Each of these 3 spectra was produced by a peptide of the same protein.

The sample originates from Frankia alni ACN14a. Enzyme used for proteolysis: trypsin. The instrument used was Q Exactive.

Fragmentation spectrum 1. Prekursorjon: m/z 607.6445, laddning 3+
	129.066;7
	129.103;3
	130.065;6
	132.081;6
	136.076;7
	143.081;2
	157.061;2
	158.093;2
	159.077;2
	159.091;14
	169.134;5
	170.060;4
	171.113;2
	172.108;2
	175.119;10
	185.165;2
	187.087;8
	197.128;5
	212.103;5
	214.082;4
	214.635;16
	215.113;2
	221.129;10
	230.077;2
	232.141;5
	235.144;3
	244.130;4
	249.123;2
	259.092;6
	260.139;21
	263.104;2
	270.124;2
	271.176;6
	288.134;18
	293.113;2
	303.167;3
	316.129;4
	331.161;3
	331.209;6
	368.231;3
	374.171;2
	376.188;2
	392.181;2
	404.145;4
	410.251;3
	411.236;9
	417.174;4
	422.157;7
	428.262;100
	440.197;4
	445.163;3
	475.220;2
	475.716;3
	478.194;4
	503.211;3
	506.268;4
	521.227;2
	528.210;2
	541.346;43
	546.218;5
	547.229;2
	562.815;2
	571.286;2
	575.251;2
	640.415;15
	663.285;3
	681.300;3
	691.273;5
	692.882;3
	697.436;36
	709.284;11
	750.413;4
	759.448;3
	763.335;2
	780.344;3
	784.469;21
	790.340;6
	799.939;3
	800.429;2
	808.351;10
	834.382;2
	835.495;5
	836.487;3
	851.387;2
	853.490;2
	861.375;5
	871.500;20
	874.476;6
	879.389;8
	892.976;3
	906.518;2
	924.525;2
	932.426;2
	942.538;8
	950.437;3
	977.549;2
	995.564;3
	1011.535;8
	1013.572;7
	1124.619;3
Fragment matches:
136.076,imm Y
143.081,int AA
158.093,y1-17
159.077,int AS
159.091,imm W
169.134,int PV-28
171.113,int VA
175.119,y1
197.128,int PV
214.635,y4(2+)
215.113,y2-17
232.141,y2
244.130,int SGV
259.092,int EE
260.139,a2
270.124,b2-18
271.176,y5(2+)
288.134,b2
293.113,int EY
316.129,int WE
331.161,int SSGV
331.209,y3
374.171,int EYV-18
392.181,int EYV
404.145,int EEY-18
410.251,y4-18
411.236,y4-17
417.174,b3
422.157,int EEY
428.262,y4
521.227,int EEYV
528.210,b4-18
541.346,y5
546.218,b4
640.415,y6
691.273,b5-18
697.436,y7
709.284,b5
784.469,y8
790.340,b6-18
808.351,b6
853.490,y9-18
861.375,b7-18
871.500,y9
879.389,b7
924.525,y10-18
942.538,y10
995.564,y11-18
1013.572,y11
Likeliest peptide: TWEEYVAASSGVIPVGR
Match confidence: 99%

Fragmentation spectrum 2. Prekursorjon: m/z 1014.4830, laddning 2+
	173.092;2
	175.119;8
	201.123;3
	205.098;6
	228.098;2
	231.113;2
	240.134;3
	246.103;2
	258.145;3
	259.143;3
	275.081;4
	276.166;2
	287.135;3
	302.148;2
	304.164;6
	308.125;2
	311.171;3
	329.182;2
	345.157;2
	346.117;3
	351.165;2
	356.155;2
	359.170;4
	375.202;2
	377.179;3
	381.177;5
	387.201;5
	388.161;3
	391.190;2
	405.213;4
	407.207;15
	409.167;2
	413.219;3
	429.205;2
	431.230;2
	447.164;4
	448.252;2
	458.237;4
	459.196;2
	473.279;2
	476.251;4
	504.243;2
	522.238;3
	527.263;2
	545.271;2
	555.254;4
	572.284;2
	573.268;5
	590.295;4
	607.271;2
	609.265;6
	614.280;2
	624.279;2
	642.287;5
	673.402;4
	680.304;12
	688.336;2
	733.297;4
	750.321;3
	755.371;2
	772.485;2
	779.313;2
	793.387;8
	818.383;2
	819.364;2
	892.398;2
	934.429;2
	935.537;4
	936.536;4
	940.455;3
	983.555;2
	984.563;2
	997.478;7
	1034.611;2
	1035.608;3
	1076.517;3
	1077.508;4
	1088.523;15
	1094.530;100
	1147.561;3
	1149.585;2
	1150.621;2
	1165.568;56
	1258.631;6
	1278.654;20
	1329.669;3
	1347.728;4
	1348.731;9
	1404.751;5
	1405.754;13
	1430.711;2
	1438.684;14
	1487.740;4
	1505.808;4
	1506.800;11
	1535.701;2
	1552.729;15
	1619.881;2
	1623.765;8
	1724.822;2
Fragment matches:
173.092,int TA
175.119,y1
201.123,int VT
205.098,b2
240.134,int GVT-18
258.145,int GVT
259.143,y2-17
275.081,int NC[+57.0215]
276.166,y2
287.135,int TAN
302.148,int PGF
304.164,b3
329.182,int GVTA
345.157,int C[+57.0215]IA
346.117,int ANC[+57.0215]
387.201,b4-18
405.213,b4
407.207,y3
447.164,int TANC[+57.0215]
448.252,a5
458.237,b5-18
476.251,b5
522.238,y4
572.284,b6-18
573.268,b6-17
590.295,b6
609.265,y5
680.304,y6
733.297,b7-17
750.321,b7
793.387,y7
940.455,y8
997.478,y9
1076.517,y10-18
1077.508,y10-17
1088.523,b11
1094.530,y10
1147.561,y11-18
1165.568,y11
1278.654,y12
1438.684,y13
1535.701,y14-17
1552.729,y14
1623.765,y15
1724.822,y16
Likeliest peptide: FGVTANC[+57.0215]IAPGFIASDMTR
Match confidence: 99%
Likely also present: TSGYLTGPTDVYVSLAQVR, charge 2, m/z 1014.03; its peaks: y6 673.402, y8 935.537, y12 1347.728, y13 1404.751

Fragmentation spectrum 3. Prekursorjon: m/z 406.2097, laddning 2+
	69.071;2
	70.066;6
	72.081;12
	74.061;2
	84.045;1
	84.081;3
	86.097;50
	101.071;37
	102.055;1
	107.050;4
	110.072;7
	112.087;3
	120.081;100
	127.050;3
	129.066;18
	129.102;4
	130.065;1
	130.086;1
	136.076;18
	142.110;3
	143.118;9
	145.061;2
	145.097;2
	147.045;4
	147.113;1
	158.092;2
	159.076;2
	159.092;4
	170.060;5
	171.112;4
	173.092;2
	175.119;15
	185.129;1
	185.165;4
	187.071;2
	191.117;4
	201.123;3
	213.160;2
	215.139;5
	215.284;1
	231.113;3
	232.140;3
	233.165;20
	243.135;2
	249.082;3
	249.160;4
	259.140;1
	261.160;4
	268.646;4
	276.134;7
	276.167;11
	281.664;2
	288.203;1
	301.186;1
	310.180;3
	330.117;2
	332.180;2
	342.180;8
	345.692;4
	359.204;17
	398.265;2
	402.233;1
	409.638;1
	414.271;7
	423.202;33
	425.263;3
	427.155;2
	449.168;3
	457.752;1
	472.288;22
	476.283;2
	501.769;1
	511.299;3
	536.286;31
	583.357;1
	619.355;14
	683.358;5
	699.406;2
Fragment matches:
74.061,imm T
86.097,imm L/I
101.071,a2
112.087,imm R-17
120.081,imm F
129.066,b2
158.092,y1-17
175.119,y1
233.165,int FL-28
259.140,y2-17
261.160,int FL
268.646,y4(2+)
276.134,b3
276.167,y2
310.180,y5-64(2+)
342.180,y5(2+)
359.204,y3-64
423.202,y3
472.288,y4-64
536.286,y4
619.355,y5-64
683.358,y5
Likeliest peptide: GAFLM[+15.9949]TR
Match confidence: 99%

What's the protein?
Short chain dehydrogenase (FRAAL3460, Q0RK55).

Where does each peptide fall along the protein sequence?
GAFLMTR (117-123), FGVTANCIAPGFIASDMTR (175-193), TWEEYVAASSGVIPVGR (202-218).

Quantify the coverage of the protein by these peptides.
43 of 253 residues covered (17%).